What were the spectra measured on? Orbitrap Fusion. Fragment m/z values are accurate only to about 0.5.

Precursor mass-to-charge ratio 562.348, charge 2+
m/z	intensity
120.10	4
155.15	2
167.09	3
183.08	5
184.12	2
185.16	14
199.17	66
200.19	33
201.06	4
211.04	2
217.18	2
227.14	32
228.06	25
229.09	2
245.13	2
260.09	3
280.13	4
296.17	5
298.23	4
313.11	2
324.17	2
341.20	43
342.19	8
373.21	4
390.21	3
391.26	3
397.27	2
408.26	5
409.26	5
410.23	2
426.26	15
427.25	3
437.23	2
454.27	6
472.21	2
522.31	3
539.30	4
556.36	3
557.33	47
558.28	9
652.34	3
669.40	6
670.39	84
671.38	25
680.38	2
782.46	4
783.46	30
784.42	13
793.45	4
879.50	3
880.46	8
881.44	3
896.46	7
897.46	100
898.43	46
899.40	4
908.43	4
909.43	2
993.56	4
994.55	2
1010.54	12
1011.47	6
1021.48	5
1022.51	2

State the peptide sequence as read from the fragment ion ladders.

The precursor ion at m/z 562.348 carries charge 2+, so its neutral mass is 1122.681 Da.

With water plus a proton (19.018) as the starting point, the y ladder from the C-terminus reads:
y? 185.16: +166.14 = a gap of unknown composition
y? 298.23: +113.07 = L/I
y? 426.26: +128.03 = K/Q
y? 557.33: +131.07 = M
y? 670.39: +113.06 = L/I
y? 783.46: +113.07 = L/I
y? 897.46: +114.00 = N
y? 1010.54: +113.08 = L/I
MH+ minus the last y ion: 113.15 = L/I

b series from the N-terminal end, starting value H+ (1.007):
b2 227.14: +226.13 = a gap that could be E + P, or L/I + L/I
b3 341.20: +114.06 = N
b4 454.27: +113.07 = L/I

These steps get as far as LLNLLM(K/Q)L<166.14>, leaving the gaps open. Leu and Ile weigh the same, so both are written L.

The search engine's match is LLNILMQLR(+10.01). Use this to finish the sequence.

- R(+10.01): calculated 166.109, observed 166.14
Its calculated mass is 1122.682 Da, and the precursor gives 1122.681.

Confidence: 99%
Assigned peaks: {"y1": 185.16, "y2": 298.23, "y3": 426.26, "y4": 557.33, "y5": 670.39, "y6": 783.46, "y7": 897.46, "y8": 1010.54, "b2": 227.14, "b3": 341.20, "b4": 454.27, "y1-H2O": 167.09, "y2-H2O": 280.13, "y3-H2O": 408.26, "y3-NH3": 409.26, "y5-H2O": 652.34, "y7-H2O": 879.50, "y7-NH3": 880.46, "y8-NH3": 993.56, "b3-NH3": 324.17, "b4-NH3": 437.23, "b6-H2O": 680.38, "a2": 199.17, "y3-NH3 13C": 410.23, "y3 13C": 427.25, "y4 13C": 558.28, "y5 13C": 671.38, "y6 13C": 784.42, "y7-NH3 13C": 881.44, "y7 13C": 898.43, "y8-NH3 13C": 994.55, "y8 13C": 1011.47}